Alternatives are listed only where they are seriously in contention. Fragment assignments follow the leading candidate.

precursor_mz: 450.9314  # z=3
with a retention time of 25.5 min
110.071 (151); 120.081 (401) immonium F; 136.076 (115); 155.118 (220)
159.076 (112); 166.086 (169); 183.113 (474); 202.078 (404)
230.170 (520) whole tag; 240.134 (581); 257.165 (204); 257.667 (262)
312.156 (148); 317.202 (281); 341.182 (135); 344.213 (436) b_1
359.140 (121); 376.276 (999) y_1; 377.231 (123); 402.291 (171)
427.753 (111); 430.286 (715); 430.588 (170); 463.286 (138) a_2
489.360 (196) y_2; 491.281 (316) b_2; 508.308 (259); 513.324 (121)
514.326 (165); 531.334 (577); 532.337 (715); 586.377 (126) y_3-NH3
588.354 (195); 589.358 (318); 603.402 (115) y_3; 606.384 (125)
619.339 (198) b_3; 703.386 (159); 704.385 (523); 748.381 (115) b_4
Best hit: (tmt)-NFQENLK(tmt), firm, 99%
Modified residues: a TMT 6/10/11-plex tag on the N-terminus and a TMT 6/10/11-plex tag on K7 | Chemical formula: C55[13C]8H101N13[15N]2O17 | Share of listed intensity explained: 31% | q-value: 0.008 | Residues the ladder does not order: none

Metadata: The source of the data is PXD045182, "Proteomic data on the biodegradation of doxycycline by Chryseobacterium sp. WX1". The sample comes from Chryseobacterium sp. P567. Sample details: strain: WX1; material: cells; time: 24 h; medium: doxycycline degradation medium. The proteins had been digested by trypsin. MS instrument: Orbitrap Exploris 480 | fragmentation: HCD.